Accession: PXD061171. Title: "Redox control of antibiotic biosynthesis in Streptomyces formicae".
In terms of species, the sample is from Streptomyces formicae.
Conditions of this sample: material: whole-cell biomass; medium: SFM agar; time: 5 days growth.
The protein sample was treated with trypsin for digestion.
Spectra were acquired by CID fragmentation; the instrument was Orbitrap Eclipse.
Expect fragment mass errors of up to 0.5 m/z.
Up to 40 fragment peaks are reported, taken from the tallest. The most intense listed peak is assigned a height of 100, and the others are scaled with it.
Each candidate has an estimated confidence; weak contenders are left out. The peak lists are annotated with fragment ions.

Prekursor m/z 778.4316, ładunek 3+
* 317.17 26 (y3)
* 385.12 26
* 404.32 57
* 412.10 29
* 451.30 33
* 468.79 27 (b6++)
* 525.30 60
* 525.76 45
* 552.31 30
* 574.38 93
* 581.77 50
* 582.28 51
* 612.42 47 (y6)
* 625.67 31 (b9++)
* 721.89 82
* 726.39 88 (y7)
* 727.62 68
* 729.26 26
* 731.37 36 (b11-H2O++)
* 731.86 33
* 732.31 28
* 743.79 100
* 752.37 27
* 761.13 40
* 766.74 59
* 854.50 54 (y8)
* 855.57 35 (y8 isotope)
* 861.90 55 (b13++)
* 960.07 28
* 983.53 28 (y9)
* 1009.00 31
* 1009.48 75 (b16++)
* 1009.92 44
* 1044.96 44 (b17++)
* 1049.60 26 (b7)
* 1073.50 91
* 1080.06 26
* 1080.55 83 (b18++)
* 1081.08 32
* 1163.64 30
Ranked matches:
1. (+304.21)-SGLNM(+15.99)LILSTEQNPVVAAR | 0.90
Modifications: a TMTpro tag on the N-terminus and oxidation on M5
Formula: C94[13C]7H174N26[15N]2O32S
Theoretical neutral mass: 2332.2745 Da
Precursor mass error: -0.7 ppm
Bond coverage: 10 of 18
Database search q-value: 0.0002
Organism: Streptomyces formicae
Precursor neutral mass: 2332.273 Da